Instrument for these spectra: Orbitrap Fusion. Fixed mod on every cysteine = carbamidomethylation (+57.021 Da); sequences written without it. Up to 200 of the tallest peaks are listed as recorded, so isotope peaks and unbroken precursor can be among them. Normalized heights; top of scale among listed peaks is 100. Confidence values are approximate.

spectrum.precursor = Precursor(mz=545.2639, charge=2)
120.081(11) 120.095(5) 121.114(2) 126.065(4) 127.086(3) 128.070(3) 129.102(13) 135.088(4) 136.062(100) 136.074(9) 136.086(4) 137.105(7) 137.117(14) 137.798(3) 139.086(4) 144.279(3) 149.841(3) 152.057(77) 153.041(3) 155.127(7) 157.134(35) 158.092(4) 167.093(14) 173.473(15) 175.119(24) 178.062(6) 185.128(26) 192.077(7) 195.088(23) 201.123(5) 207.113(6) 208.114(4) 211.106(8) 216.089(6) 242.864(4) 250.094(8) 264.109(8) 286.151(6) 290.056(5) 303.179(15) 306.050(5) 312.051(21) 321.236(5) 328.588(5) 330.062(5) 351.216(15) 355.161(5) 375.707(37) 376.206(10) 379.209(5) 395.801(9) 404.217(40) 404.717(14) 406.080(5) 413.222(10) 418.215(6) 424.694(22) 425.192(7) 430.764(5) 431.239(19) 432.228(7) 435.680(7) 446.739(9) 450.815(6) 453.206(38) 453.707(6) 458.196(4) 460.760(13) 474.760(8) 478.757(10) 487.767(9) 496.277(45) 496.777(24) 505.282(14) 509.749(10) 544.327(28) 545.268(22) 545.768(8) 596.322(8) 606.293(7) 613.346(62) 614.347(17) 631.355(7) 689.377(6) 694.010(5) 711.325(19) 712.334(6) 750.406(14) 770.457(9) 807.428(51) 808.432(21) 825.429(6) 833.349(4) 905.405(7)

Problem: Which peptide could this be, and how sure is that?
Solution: {"ALGHS(+79.97)IQQR": "99%"}

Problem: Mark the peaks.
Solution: 157.134 a2 | 158.092 y1-NH3 | 167.093 internal-GH-CO | 175.119 y1 | 185.128 b2 | 195.088 internal-GH | 286.151 y2-NH3 | 303.179 y2 | 351.216 a4 | 375.707 y6-H3PO4++ | 376.206 y6-H3PO4++ isotope | 379.209 b4 | 404.217 y7-H3PO4++ | 404.717 y7-H3PO4++ isotope | 413.222 y3-H2O | 424.694 y6++ | 425.192 y6++ isotope | 431.239 y3 | 453.206 y7++ | 453.707 y7++ isotope | 460.760 y8-H3PO4++ | 496.277 precursor-H3PO4++ | 496.777 precursor-H3PO4++ isotope | 509.749 y8++ | 545.268 precursor++ | 545.768 precursor++ isotope | 613.346 y5-H3PO4 | 614.347 y5-H3PO4 isotope | 689.377 b7-H3PO4 | 711.325 y5 | 712.334 y5 isotope | 750.406 y6-H3PO4 | 807.428 y7-H3PO4 | 808.432 y7-H3PO4 isotope | 905.405 y7

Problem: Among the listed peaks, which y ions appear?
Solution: y1, y2, y3, y5, y6, y7 and y8.

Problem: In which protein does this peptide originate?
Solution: Mitochondrial potassium channel (CCDC51, Q96ER9), residues 66 to 74.